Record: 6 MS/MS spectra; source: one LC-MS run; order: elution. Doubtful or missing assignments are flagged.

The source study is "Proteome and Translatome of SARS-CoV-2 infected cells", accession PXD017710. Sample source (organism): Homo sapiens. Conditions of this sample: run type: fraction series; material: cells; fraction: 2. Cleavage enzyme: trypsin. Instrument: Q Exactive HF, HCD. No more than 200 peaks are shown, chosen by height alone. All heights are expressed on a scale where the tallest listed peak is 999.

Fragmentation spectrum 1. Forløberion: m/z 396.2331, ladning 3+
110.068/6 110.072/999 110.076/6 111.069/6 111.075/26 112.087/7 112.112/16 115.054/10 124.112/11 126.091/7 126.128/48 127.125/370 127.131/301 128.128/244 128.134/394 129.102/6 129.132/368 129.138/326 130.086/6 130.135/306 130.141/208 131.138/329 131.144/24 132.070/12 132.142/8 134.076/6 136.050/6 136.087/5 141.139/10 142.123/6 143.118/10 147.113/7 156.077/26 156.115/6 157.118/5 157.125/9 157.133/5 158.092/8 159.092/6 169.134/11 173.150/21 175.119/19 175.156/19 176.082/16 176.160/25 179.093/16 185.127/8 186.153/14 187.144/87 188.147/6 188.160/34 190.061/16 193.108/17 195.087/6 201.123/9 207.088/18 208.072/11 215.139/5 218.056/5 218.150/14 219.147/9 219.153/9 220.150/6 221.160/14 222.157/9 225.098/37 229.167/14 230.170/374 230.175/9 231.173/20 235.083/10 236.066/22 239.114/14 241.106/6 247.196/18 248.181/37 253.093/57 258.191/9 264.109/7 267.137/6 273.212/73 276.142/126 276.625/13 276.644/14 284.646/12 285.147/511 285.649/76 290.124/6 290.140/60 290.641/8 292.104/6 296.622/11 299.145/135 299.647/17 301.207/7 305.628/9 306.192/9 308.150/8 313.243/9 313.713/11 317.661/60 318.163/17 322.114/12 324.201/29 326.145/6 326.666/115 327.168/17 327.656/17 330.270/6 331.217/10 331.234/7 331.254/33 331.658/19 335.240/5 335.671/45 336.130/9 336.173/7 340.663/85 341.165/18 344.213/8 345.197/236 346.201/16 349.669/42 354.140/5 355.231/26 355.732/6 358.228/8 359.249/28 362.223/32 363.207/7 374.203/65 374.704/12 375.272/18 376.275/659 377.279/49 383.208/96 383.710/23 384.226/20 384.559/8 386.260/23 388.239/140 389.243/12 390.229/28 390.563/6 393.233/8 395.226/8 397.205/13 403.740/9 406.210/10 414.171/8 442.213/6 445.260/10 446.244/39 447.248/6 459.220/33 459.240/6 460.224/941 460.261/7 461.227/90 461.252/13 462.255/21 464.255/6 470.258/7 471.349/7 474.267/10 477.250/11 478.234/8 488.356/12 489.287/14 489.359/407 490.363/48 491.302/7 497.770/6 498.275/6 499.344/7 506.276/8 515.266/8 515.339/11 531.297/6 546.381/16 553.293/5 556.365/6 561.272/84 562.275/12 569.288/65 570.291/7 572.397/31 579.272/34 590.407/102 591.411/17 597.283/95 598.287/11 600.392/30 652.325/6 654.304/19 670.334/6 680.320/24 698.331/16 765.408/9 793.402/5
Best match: [+42.0106]-STAAVPELK[+229.1629], 0.70
Interpreted peaks:
y1 +K[+229.1629] 376.275
y2 +L 489.359
y4++ +PE 358.228
b6 569.288
b7 +E 698.331
y1-NH3 359.249
y2-H2O 471.349
y3-H2O 600.392
b7-H2O 680.320
b8-H2O 793.402
p-H2O+++ 390.229
cleaved tag 230.170
tag reporter 126.128
tag reporter 127.125
tag reporter 127.131
tag reporter 128.128
tag reporter 128.134
tag reporter 129.132
tag reporter 129.138
tag reporter 130.135
tag reporter 130.141
tag reporter 131.138
tag reporter 131.144
tag reporter 13C 132.142
cleaved tag 13C 231.173
y1 13C 377.279
p-H2O+++ 13C 390.563
y2 13C 490.363
b6 13C 570.291

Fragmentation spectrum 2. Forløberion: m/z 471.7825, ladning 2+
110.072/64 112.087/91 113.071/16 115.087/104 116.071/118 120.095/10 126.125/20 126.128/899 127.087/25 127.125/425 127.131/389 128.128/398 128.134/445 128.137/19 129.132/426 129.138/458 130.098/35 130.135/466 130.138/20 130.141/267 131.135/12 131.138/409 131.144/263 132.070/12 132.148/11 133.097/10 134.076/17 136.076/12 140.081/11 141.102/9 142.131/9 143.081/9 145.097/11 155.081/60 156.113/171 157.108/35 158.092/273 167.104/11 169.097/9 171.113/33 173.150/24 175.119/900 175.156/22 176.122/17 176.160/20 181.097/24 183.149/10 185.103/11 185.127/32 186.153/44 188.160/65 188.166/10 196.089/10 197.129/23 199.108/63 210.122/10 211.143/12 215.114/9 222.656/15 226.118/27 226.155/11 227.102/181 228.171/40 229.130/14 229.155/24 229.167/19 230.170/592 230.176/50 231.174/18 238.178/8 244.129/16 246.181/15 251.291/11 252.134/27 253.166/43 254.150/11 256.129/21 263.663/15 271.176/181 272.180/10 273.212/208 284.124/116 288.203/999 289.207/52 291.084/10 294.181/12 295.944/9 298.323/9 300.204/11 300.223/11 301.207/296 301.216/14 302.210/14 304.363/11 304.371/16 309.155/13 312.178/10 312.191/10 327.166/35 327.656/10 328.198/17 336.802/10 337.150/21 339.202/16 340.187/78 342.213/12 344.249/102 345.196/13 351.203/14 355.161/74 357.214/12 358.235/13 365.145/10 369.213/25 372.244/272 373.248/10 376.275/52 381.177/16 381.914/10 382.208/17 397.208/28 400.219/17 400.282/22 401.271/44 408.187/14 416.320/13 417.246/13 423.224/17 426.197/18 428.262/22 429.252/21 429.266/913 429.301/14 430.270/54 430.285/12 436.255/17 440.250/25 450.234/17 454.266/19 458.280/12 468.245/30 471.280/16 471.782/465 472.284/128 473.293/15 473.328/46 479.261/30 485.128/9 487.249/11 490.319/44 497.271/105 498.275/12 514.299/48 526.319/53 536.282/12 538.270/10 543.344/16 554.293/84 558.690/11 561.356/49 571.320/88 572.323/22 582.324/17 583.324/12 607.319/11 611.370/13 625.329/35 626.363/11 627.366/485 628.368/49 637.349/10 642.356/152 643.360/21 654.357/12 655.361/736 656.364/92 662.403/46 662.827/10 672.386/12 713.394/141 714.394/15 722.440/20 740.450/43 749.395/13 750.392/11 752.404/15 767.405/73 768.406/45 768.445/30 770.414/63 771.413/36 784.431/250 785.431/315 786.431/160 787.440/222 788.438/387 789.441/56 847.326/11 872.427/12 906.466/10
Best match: [+229.1629]-AAGPELR, 0.99
Molecular formula: C38[13C]4H72N11[15N]O12 | Monoisotopic mass: 941.5497 Da | Protein match: Queuosine 5'-phosphate N-glycosylase/hydrolase (QNG1, Q5T6V5)
Interpreted peaks:
y1 +R 175.119
y2 +L 288.203
y3 +E 417.246
y4 +P 514.299
y5 +G 571.320
y6 +A 642.356
b1 +[+229.1629]-A 301.207
b2 +A 372.244
b3 +G 429.266
b4 +P 526.319
b5 +E 655.361
b6 +L 768.445
y1-H2O 157.108
y1-NH3 158.092
y2-NH3 271.176
y3-NH3 400.219
y4-NH3 497.271
y5-NH3 554.293
y6-NH3 625.329
b5-H2O 637.349
a1 273.212
a2 344.249
a3 401.271
a5 627.366
a6 740.450
p++ 471.782
GP-CO internal 127.087
GP internal 155.081
PE-CO internal 199.108
AGP internal 226.118
PE internal 227.102
GPE internal 284.124
PEL internal 340.187
AGPE internal 355.161
GPEL internal 397.208
Imm-R-NH3 112.087
cleaved tag 230.170
tag reporter 126.125
tag reporter 126.128
tag reporter 127.125
tag reporter 127.131
tag reporter 128.128
tag reporter 128.134
tag reporter 128.137
tag reporter 129.132
tag reporter 129.138
tag reporter 130.135
tag reporter 130.138
tag reporter 130.141
tag reporter 131.135
tag reporter 131.138
tag reporter 131.144
tag reporter 13C 132.148
y1 13C 176.122
cleaved tag 13C 231.174
y2-NH3 13C 272.180
y2 13C 289.207
b1 13C 302.210
b2 13C 373.248
b3 13C 430.270
p++ 13C 472.284
y4-NH3 13C 498.275
y5 13C 572.323
a5 13C 628.368
y6 13C 643.360
b5 13C 656.364

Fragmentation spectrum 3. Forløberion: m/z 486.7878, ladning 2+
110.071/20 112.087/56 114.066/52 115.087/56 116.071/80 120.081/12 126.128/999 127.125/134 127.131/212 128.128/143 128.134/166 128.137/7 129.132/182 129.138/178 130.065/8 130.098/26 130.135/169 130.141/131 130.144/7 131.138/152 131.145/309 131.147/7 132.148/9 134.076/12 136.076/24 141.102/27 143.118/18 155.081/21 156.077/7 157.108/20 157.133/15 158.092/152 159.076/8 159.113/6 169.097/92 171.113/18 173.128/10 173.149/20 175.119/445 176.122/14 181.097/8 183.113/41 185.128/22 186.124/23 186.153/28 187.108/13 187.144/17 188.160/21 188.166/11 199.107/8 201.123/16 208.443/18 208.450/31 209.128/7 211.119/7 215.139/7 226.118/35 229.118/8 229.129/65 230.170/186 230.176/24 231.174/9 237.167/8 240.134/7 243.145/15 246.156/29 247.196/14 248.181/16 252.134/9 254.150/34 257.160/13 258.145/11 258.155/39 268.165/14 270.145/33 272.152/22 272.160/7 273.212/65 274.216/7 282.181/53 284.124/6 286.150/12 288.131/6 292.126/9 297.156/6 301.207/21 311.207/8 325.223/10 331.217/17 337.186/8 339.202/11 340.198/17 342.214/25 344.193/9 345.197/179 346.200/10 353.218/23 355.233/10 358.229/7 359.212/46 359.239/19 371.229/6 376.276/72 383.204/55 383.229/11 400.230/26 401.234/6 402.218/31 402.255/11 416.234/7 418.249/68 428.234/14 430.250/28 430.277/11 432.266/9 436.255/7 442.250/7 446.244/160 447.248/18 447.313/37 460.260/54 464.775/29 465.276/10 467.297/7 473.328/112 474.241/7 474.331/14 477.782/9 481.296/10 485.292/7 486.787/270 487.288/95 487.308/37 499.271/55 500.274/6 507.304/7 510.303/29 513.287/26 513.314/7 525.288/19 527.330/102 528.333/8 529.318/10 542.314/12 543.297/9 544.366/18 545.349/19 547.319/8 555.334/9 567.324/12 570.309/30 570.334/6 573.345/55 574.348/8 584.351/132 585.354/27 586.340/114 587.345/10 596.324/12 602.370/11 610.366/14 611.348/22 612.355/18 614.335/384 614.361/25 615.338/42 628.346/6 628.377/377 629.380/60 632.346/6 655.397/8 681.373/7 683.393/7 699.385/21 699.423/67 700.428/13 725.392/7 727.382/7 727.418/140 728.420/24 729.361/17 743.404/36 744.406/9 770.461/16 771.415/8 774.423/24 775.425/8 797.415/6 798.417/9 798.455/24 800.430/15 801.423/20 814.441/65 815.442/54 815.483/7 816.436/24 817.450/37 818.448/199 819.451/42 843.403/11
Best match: [+229.1629]-DTPALAR, 0.99
Molecular formula: C39[13C]4H74N11[15N]O13 | Monoisotopic mass: 971.5603 Da | Protein match: E3 ubiquitin-protein ligase HUWE1 (HUWE1, Q7Z6Z7)
Interpreted peaks:
y1 +R 175.119
y2 +A 246.156
y3 +L 359.239
y4 +A 430.277
y5 +P 527.330
y6 +T 628.377
b1 +[+229.1629]-D 345.197
b2 +T 446.244
b3 +P 543.297
b4 +A 614.335
b5 +L 727.418
b6 +A 798.455
y1-H2O 157.108
y1-NH3 158.092
y2-NH3 229.129
y3-NH3 342.214
y5-NH3 510.303
y6-H2O 610.366
y6-NH3 611.348
b2-H2O 428.234
b3-H2O 525.288
b4-H2O 596.324
a2 418.249
a4 586.340
a5 699.423
a6 770.461
p-H2O++ 477.782
p++ 486.787
PA-CO internal 141.102
AL-CO internal 157.133
PA internal 169.097
TP-CO internal 171.113
TP-H2O internal 181.097
AL internal 185.128
TP internal 199.107
TPA-H2O internal 252.134
TPA internal 270.145
PAL internal 282.181
PALA internal 353.218
TPAL internal 383.229
Imm-R-NH3 112.087
cleaved tag 230.170
tag reporter 126.128
tag reporter 127.125
tag reporter 127.131
tag reporter 128.128
tag reporter 128.134
tag reporter 128.137
tag reporter 129.132
tag reporter 129.138
tag reporter 130.135
tag reporter 130.141
tag reporter 130.144
tag reporter 131.138
tag reporter 131.145
tag reporter 131.147
tag reporter 13C 132.148
y1 13C 176.122
cleaved tag 13C 231.174
b1 13C 346.200
b2 13C 447.248
p++ 13C 487.288
y5 13C 528.333
a4 13C 587.345
b4 13C 615.338
y6 13C 629.380
a5 13C 700.428
b5 13C 728.420

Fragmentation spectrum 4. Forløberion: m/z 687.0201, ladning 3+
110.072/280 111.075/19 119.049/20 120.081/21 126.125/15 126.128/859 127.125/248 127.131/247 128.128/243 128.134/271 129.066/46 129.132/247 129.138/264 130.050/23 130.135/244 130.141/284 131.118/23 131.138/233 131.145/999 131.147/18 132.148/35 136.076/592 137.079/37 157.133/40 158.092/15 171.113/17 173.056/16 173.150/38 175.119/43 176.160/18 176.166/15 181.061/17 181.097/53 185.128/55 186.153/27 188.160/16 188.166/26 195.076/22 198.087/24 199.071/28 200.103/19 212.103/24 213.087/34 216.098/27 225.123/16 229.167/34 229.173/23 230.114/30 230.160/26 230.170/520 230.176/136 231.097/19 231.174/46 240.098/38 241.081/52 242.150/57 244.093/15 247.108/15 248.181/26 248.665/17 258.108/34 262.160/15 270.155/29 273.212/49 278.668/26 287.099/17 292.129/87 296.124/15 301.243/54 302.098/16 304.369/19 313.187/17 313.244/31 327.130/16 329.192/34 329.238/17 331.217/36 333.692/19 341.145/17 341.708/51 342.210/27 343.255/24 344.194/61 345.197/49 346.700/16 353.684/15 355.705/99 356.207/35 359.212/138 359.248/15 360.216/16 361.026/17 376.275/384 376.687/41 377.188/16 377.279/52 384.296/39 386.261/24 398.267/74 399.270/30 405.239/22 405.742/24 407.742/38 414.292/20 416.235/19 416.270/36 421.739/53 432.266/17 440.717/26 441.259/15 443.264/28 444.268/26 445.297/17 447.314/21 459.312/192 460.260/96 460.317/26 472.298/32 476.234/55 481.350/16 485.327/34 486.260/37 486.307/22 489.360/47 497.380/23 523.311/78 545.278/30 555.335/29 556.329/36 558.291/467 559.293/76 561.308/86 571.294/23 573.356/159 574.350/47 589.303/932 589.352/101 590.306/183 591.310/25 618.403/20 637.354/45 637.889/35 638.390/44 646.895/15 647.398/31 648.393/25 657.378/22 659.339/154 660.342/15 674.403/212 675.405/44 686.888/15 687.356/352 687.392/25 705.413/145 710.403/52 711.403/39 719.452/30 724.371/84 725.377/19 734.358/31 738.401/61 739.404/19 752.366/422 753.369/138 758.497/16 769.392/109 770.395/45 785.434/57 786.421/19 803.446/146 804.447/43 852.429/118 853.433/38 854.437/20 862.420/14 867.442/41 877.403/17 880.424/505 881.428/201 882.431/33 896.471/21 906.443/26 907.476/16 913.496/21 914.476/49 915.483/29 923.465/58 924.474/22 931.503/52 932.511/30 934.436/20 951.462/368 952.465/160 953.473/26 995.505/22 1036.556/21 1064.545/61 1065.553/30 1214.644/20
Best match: [+229.1629]-ETEYQALQETNM[+15.9949]K[+229.1629], 0.99
Molecular formula: C82[13C]8H145N19[15N]2O31S | Monoisotopic mass: 2058.0345 Da | Protein match: Thyroid receptor-interacting protein 11 (TRIP11, Q15643)
Interpreted peaks:
y1 +K[+229.1629] 376.275
y2 +M[+15.9949] 523.311
y2++ 262.160
y3 +N 637.354
y4 +T 738.401
y5 +E 867.442
y6 +Q 995.505
b1 +[+229.1629]-E 359.212
b2 +T 460.260
b3 +E 589.303
b4 +Y 752.366
b5 +Q 880.424
b6 +A 951.462
b7 +L 1064.545
y1-NH3 359.248
y2-CH4SO 459.312
y2-CH4SO++ 230.160
y3-CH4SO 573.356
y4-CH4SO 674.403
y5-CH4SO 803.446
y6-CH4SO 931.503
b3-H2O 571.294
b4-H2O 734.358
b5-H2O 862.420
b6-NH3 934.436
a1 331.217
a2 432.266
a3 561.308
a4 724.371
a5 852.429
a6 923.465
a7 1036.556
AL-CO internal 157.133
AL internal 185.128
TN-H2O internal 198.087
QA internal 200.103
TE-H2O internal 213.087
TN internal 216.098
QE-CO internal 230.114
TE internal 231.097
QE-H2O internal 240.098
LQ internal 242.150
QE internal 258.108
YQ internal 292.129
QAL internal 313.187
Imm-Y 136.076
cleaved tag 230.170
tag reporter 126.125
tag reporter 126.128
tag reporter 127.125
tag reporter 127.131
tag reporter 128.128
tag reporter 128.134
tag reporter 129.132
tag reporter 129.138
tag reporter 130.135
tag reporter 130.141
tag reporter 131.138
tag reporter 131.145
tag reporter 131.147
tag reporter 13C 132.148
Imm-Y 13C 137.079
cleaved tag 13C 231.174
b1 13C 360.216
y1 13C 377.279
y2-CH4SO 13C 460.317
b3 13C 590.306
b3 13C2 591.310
y4-CH4SO 13C 675.405
a4 13C 725.377
y4 13C 739.404
b4 13C 753.369
y5-CH4SO 13C 804.447
a5 13C 853.433
a5 13C2 854.437
b5 13C 881.428
b5 13C2 882.431
a6 13C 924.474
y6-CH4SO 13C 932.511
b6 13C 952.465
b6 13C2 953.473
b7 13C 1065.553

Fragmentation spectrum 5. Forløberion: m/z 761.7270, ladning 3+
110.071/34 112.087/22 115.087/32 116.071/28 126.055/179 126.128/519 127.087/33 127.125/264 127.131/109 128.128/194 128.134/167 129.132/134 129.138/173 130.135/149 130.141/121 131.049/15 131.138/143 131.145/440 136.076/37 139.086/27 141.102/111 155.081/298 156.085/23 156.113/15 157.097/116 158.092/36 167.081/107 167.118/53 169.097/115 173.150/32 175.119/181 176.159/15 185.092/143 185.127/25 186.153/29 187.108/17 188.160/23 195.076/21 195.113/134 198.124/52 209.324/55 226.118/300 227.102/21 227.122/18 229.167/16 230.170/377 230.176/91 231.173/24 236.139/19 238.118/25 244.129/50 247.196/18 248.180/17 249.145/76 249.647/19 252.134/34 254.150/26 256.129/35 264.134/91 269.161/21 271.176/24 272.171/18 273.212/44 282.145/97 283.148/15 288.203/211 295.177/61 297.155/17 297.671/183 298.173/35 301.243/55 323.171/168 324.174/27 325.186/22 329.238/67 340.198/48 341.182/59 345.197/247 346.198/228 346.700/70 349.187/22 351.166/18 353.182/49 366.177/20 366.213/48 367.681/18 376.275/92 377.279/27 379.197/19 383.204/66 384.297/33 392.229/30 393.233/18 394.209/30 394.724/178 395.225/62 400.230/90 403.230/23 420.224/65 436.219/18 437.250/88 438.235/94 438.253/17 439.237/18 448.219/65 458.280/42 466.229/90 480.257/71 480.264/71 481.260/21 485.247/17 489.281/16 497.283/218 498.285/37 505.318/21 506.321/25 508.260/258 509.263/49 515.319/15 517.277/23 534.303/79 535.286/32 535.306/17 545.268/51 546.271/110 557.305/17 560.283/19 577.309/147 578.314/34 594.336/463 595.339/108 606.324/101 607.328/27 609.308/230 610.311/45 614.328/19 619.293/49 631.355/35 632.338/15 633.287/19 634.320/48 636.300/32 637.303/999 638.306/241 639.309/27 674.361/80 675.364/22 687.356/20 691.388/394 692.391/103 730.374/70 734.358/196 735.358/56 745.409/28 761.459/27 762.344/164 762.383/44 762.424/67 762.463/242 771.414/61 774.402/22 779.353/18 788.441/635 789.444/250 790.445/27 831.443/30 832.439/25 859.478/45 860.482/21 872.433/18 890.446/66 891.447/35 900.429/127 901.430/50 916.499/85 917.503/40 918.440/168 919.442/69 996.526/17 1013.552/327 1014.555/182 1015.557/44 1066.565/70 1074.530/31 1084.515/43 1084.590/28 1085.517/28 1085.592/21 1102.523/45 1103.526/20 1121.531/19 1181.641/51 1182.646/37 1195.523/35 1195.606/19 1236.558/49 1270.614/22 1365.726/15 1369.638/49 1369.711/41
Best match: [+229.1629]-DYEPPSPSPAPGAPPPPPQR, 0.99
Molecular formula: C101[13C]4H156N25[15N]O31 | Monoisotopic mass: 2282.1534 Da | Protein match: Afadin (AFDN, P55196)
Interpreted peaks:
y1 +R 175.119
y3 +PQ 400.230
y4 +P 497.283
y4++ 249.145
y5 +P 594.336
y5++ 297.671
y6 +P 691.388
y7 +P 788.441
y7++ 394.724
y8 +A 859.478
y9 +G 916.499
y10 +P 1013.552
y11 +A 1084.590
y12 +P 1181.641
y14 +PS 1365.726
b1 +[+229.1629]-D 345.197
b2 +Y 508.260
b3 +E 637.303
b4 +P 734.358
b6 +PS 918.440
b8 +PS 1102.523
b10 +PA 1270.614
y1-NH3 158.092
y3-NH3 383.204
y4-NH3 480.257
y5-NH3 577.309
y6-NH3 674.361
y7-NH3 771.414
y10-NH3 996.526
b3-H2O 619.293
b6-H2O 900.429
b8-H2O 1084.515
a2 480.264
a3 609.308
a6 890.446
a8 1074.530
PG-CO internal 127.087
PA-CO internal 141.102
PG internal 155.081
PS-CO internal 157.097
PS-H2O internal 167.081
PP-CO internal 167.118
PA internal 169.097
PS internal 185.092
PP internal 195.113
PQ-CO internal 198.124
PQ internal 226.118
EP internal 227.102
SPA-H2O internal 238.118
SPA internal 256.129
PPS-H2O internal 264.134
PPS internal 282.145
APGA internal 297.155
PPQ internal 323.171
PSPA internal 353.182
PPSP internal 379.197
PAPGA internal 394.209
PPPQ internal 420.224
PPSPS internal 466.229
PPPPQ internal 517.277
PPPPPQ internal 614.328
Imm-R-NH3 112.087
Imm-Y 136.076
cleaved tag 230.170
tag reporter 126.128
tag reporter 127.125
tag reporter 127.131
tag reporter 128.128
tag reporter 128.134
tag reporter 129.132
tag reporter 129.138
tag reporter 130.135
tag reporter 130.141
tag reporter 131.138
tag reporter 131.145
PG internal 13C 156.085
PQ internal 13C 227.122
cleaved tag 13C 231.173
y4++ 13C 249.647
PPS internal 13C 283.148
y5++ 13C 298.173
PPQ internal 13C 324.174
y7++ 13C 395.225
y4-NH3 13C 481.260
y4 13C 498.285
b2 13C 509.263
y5-NH3 13C 578.314
y5 13C 595.339
a3 13C 610.311
b3 13C 638.306
b3 13C2 639.309
y6-NH3 13C 675.364
y6 13C 692.391
b4 13C 735.358
y7 13C 789.444
y7 13C2 790.445
y8 13C 860.482
a6 13C 891.447
b6-H2O 13C 901.430
y9 13C 917.503
b6 13C 919.442
y10 13C 1014.555
y10 13C2 1015.557
b8-H2O 13C 1085.517
y11 13C 1085.592
b8 13C 1103.526
y12 13C 1182.646

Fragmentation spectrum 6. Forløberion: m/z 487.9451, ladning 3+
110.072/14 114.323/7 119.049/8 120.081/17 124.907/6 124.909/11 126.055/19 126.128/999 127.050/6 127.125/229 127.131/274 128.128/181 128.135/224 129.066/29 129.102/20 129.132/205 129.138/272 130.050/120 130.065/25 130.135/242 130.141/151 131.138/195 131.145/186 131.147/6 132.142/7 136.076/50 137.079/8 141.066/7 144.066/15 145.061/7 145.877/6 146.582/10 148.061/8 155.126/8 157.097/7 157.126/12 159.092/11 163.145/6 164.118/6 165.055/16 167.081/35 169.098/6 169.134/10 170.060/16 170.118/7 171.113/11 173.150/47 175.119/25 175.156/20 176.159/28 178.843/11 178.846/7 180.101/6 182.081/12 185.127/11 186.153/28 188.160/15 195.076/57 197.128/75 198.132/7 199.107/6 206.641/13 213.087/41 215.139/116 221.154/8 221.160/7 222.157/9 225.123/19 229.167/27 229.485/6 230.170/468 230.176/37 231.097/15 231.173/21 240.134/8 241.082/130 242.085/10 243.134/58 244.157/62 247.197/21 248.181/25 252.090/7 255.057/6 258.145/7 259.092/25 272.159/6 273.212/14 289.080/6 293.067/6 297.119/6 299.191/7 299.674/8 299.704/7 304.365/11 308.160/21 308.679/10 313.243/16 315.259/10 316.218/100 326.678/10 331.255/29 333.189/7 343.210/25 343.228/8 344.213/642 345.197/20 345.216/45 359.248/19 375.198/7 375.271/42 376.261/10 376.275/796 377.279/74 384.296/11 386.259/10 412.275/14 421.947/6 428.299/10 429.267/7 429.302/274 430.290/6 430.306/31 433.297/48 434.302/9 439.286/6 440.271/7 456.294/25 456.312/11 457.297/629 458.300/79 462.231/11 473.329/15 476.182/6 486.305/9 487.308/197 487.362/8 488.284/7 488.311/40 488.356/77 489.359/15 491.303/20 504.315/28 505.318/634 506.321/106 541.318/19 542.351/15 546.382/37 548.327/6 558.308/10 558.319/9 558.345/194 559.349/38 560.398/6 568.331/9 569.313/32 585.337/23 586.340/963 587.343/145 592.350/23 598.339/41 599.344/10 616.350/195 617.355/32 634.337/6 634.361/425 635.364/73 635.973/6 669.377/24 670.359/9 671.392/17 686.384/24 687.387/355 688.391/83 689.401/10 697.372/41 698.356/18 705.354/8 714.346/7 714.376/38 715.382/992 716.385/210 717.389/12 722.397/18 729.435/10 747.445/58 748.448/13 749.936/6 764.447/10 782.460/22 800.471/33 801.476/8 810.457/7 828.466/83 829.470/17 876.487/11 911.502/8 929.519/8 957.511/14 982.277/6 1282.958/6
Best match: [+229.1629]-NLEELEEK[+229.1629], 0.99
Molecular formula: C58[13C]8H110N12[15N]2O22 | Monoisotopic mass: 1460.8128 Da | Protein match: Ras GTPase-activating protein-binding protein 2 (G3BP2, Q9UN86)
Interpreted peaks:
y1 +K[+229.1629] 376.275
y2 +E 505.318
y3 +E 634.361
y4 +L 747.445
y5 +E 876.487
b1 +[+229.1629]-N 344.213
b2 +L 457.297
b3 +E 586.340
b4 +E 715.382
b5 +L 828.466
b6 +E 957.511
y1-NH3 359.248
y2-H2O 487.308
y2-H2O++ 244.157
y3-H2O 616.350
y3-H2O++ 308.679
y4-H2O 729.435
b2-H2O 439.286
b2-NH3 440.271
b3-H2O 568.331
b3-NH3 569.313
b4-H2O 697.372
b4-NH3 698.356
b5-H2O 810.457
a1 316.218
a2 429.302
a3 558.345
a4 687.387
a5 800.471
a6 929.519
LE-CO internal 215.139
LE-H2O internal 225.123
EE-CO internal 231.097
EE-H2O internal 241.082
LE internal 243.134
EE internal 259.092
cleaved tag 230.170
tag reporter 126.128
tag reporter 127.125
tag reporter 127.131
tag reporter 128.128
tag reporter 128.135
tag reporter 129.132
tag reporter 129.138
tag reporter 130.135
tag reporter 130.141
tag reporter 131.138
tag reporter 131.145
tag reporter 131.147
tag reporter 13C 132.142
cleaved tag 13C 231.173
EE-H2O internal 13C 242.085
b1 13C 345.216
y1 13C 377.279
a2 13C 430.306
b2 13C 458.300
y2-H2O 13C 488.311
y2 13C 506.321
a3 13C 559.349
b3 13C 587.343
y3-H2O 13C 617.355
y3 13C 635.364
a4 13C 688.391
b4 13C 716.385
b4 13C2 717.389
y4 13C 748.448
a5 13C 801.476
b5 13C 829.470